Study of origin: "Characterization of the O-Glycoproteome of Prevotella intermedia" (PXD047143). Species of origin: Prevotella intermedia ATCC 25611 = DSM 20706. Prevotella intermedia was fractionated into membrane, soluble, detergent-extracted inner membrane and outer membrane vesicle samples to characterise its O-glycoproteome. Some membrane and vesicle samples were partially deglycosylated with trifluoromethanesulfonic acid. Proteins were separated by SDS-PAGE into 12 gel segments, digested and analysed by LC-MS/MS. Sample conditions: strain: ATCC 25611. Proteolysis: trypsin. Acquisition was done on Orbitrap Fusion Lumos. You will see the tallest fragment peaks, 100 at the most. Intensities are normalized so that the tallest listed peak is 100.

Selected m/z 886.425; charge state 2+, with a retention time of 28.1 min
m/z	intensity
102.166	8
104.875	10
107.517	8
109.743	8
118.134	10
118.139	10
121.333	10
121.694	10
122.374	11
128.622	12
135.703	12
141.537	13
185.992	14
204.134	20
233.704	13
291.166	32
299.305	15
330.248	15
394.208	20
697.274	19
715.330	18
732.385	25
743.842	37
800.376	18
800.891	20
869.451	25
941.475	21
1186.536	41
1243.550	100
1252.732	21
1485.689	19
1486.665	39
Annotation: 204.134 (y2), 291.166 (y3), 715.330 (y14^2), 732.385 (y7), 743.842 (y15^2), 800.376 (y16^2), 869.451 (y8), 1186.536 (y11), 1243.550 (y12), 1486.665 (y15)
Candidate peptides:
- ATIGSVGN[Deamidated]SDHALEQSGK: fairly confident
Elemental formula: C72H118N22O30
Calculated monoisotopic mass: 1770.8384 Da
Intensity explained: 54%
Bonds covered: 9 of 17
From protein: Large ribosomal subunit protein uL2 (rplB, A0A0S3UJG9)
Position in protein: 190-207
Organism: Prevotella intermedia
Neutral mass: 1770.835 Da